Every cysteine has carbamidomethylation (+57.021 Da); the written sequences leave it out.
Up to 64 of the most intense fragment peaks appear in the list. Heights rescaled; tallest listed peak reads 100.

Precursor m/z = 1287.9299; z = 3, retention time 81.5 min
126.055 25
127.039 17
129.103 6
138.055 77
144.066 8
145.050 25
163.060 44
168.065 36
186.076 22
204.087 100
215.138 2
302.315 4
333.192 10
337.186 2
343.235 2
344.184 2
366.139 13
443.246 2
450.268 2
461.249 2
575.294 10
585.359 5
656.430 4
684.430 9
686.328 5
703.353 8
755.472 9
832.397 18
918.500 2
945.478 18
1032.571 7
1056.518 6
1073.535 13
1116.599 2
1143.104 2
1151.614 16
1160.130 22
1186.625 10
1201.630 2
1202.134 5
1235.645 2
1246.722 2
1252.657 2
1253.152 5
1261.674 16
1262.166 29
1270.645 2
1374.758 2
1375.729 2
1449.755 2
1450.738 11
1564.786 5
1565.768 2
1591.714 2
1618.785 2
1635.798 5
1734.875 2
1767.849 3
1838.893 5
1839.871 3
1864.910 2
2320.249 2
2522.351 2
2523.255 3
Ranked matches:
1. KITIEVAN(HexNAc2Hex7)YTLQLEQNQWK selected as M+2, 90%
Modified residues: an N-glycan of composition HexNAc2Hex7 on N8 | Theoretical neutral mass: 3858.7556 Da | Explained intensity: 73% | Bonds covered: 14 of 18 | Protein: Mucin-2 (Fcgbpl1, E9PVG8) | Residues: 892-910 | Precursor neutral mass: 3860.768 Da (M+2 peak) | Order taken from the database: K1-T3, I4-E5, W18-K19
Annotated peaks: HexNAc 204.087, HexNAc fragment 138.055, HexNAc-2H2O 168.065, Y1++ iso1 1262.166, HexNAc-H2O 186.076, Y0++ 1160.130, y6 832.397, y7 945.478, Y1++ 1261.674, y8 1073.535, HexHexNAc 366.139, y11 1450.738, y9 1186.625, y4 575.294, y2 333.192, b7 755.472, b6 684.430, y5 703.353, HexNAc fragment 144.066, b9 1032.571, y1-H2O 129.103, y8-NH3 1056.518, b5 585.359, y12 1564.786, y5-NH3 686.328, y13 1635.798, int IT 215.138, int TIE 344.184, y3 461.249, b12 1374.758, b10-NH3 1116.599, y13-NH3 1618.785, y14 1734.875, b11 1246.722, Y1 2522.351, y10-NH3 1270.645, b3 343.235

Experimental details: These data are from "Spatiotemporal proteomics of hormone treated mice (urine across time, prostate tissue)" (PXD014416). The sample derives from Mus musculus. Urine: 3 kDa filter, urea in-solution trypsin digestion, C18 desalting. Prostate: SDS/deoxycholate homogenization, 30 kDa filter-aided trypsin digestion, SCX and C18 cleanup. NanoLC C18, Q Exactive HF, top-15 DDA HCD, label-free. Experimental condition: material: prostate; treatment: untreated; time: 8 weeks. Proteins were subjected to digestion with trypsin. Fragmentation was done with HCD.